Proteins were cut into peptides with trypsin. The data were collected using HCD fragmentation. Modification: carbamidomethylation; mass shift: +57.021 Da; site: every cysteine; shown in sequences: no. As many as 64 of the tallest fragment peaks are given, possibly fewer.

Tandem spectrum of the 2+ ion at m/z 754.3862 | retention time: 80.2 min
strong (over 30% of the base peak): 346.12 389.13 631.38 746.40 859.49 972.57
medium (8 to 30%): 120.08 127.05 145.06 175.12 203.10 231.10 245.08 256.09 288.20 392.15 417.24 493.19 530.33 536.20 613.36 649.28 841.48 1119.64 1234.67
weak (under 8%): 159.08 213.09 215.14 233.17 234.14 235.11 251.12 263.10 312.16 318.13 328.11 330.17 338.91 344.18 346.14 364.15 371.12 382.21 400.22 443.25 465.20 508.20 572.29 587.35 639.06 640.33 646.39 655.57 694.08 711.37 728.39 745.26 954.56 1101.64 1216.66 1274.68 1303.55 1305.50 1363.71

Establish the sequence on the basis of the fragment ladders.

The precursor at m/z 754.3862 with charge 2+ has a neutral mass of 1506.758 Da.

y ladder, read from the C-terminal end, beginning with water plus a proton (19.018):
y1 175.12: +156.10 = R
y2 288.20: +113.08 = L/I
y3 417.24: +129.04 = E
y4 530.33: +113.09 = L/I
y5 631.38: +101.05 = T
y6 746.40: +115.02 = D
y7 859.49: +113.09 = L/I
y8 972.57: +113.08 = L/I
y9 1119.64: +147.07 = F
y10 1234.67: +115.03 = D
y11 1363.71: +129.04 = E
Going from the last y ion to the whole peptide (MH+): 144.06 = a gap (could be G + S, in either order)

b-ion series, N-terminus onward, starting at 1.007 (a proton):
b? 145.06: +144.05 = a gap (could be G + S, in either order)
b? 389.13: +244.07 = a gap (could be D + E, or M(+15.99) + P, in either order)
b? 536.20: +147.07 = F
b? 649.28: +113.08 = L/I

What the steps support is [gap 144.05]EDFLLDTLELR; they leave the rest open. Any L could be I.

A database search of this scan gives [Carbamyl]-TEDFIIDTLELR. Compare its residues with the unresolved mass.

The gap of 144.05 is [Carbamyl]-T, calculated 144.053.
Peptide mass: 1506.757 Da (calculated).

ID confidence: 0.99
Ion assignments: {"175.12": "y1 +R", "288.20": "y2 +L", "417.24": "y3 +E", "530.33": "y4 +L", "631.38": "y5 +T", "746.40": "y6 +D", "859.49": "y7 +I", "972.57": "y8 +I", "1119.64": "y9 +F", "1234.67": "y10 +D", "1363.71": "y11 +E", "145.06": "b1 +[Carbamyl]-T", "389.13": "b3 +ED", "536.20": "b4 +F", "649.28": "b5 +I", "400.22": "y3-NH3", "613.36": "y5-H2O", "728.39": "y6-H2O", "841.48": "y7-H2O", "954.56": "y8-H2O", "1101.64": "y9-H2O", "1216.66": "y10-H2O", "256.09": "b2-H2O", "371.12": "b3-H2O", "508.20": "a4", "215.14": "internal TL", "235.11": "internal DF-CO", "245.08": "internal ED", "263.10": "internal DF", "312.16": "internal IDT-H2O", "330.17": "internal IDT", "344.18": "internal TLE", "392.15": "internal EDF", "443.25": "internal IIDT", "120.08": "imm F"}